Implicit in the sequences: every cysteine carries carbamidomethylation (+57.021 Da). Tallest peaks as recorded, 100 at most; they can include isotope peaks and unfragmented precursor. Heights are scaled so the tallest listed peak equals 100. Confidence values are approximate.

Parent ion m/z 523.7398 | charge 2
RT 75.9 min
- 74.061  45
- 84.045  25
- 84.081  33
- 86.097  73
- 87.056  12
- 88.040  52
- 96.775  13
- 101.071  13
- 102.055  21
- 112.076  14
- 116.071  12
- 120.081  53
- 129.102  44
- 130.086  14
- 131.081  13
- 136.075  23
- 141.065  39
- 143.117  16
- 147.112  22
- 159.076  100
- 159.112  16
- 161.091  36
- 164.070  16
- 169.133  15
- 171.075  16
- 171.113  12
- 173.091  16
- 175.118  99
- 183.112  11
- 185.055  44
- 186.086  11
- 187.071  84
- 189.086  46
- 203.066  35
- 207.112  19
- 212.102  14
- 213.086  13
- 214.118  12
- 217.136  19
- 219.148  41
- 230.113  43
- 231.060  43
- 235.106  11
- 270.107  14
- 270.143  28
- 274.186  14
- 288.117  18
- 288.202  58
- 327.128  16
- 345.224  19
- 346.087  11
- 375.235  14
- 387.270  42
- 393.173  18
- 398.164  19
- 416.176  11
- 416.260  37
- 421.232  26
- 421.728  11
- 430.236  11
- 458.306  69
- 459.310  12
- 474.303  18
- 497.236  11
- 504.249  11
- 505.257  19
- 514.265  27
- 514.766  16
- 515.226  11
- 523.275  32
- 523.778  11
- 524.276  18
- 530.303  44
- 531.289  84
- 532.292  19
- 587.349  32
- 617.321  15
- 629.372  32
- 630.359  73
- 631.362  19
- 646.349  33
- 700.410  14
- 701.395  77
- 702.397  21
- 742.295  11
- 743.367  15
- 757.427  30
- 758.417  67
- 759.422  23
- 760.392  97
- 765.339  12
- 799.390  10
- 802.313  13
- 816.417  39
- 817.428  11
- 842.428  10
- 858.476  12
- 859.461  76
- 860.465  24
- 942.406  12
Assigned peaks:
ion	m/z
y1	175.118
y2	288.202
y3	387.270
y4	458.306
y5	587.349
y6	701.395
y7	816.417
b2	231.060
b3	346.087
y7-NH3	799.390
a1	88.040
a2	203.066
precursor-NH3^2	515.226
Imm-E-H2O	84.045
Imm-L/I	86.097
Imm-N	87.056
Imm-E	102.055
y4 M+1	459.310
y6 M+1	702.397
Candidates:
  DDDNEAVIR, near certain, 99%
Modifications: none | Precursor mass error: -2.5 ppm | Share of listed intensity explained: 26% | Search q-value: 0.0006 | Neutral mass: 1045.465 Da | Order not shown by the fragments: none
Apparently also in the isolation window: GETGAVNAAVR [z=2] - b2 187.071, y2 274.186, b3 288.117, y3 345.224, b5 416.176, y4 416.260, y5 530.303, y6 629.372, y7 700.410, y8 757.427, y9 858.476

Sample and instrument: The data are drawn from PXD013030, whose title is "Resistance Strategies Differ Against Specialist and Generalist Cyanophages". Conditions of this sample: organism: Synechococcus; treatment: cyanophage infection. enzyme=trypsin. The measurements used Q Exactive as the mass spectrometer and HCD for fragmentation.